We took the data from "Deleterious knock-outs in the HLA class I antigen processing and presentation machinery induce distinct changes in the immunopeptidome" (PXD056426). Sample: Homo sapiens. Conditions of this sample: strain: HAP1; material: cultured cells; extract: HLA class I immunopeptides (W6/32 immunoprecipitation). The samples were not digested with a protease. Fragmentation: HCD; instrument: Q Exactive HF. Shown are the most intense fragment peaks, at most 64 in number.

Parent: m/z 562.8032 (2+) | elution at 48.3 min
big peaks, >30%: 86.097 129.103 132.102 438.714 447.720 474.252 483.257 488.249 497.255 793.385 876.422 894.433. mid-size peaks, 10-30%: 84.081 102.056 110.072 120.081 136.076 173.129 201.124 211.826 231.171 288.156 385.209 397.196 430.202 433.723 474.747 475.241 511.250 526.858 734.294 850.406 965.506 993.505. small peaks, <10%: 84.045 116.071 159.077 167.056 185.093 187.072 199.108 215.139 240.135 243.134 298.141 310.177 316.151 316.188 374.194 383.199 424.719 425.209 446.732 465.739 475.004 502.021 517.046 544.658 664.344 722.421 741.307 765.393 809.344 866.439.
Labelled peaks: 84.045: imm. E-H2O; 84.081: imm. K-NH3; 86.097: imm. L/I; 102.056: imm. E; 132.102: y1; 136.076: imm. Y; 173.129: internal-TV-CO; 201.124: internal-TV; 231.171: y2; 240.135: b2-H2O; 397.196: b6^2; 438.714: b7-H2O^2; 447.720: b7^2; 488.249: b8-H2O^2; 497.255: b8^2; 664.344: b5; 765.393: a6; 793.385: b6; 866.439: a7; 876.422: b7-H2O; 894.433: b7; 965.506: a8; 993.505: b8
Possible identities:
1) KERSYETVL: 95%
PTMs: none
Mass error: +4.0 ppm
Explained intensity: 55%
Organism: Homo sapiens
Observed mass: 1123.592 Da
Order not fixed by the main ion series: K1-Y5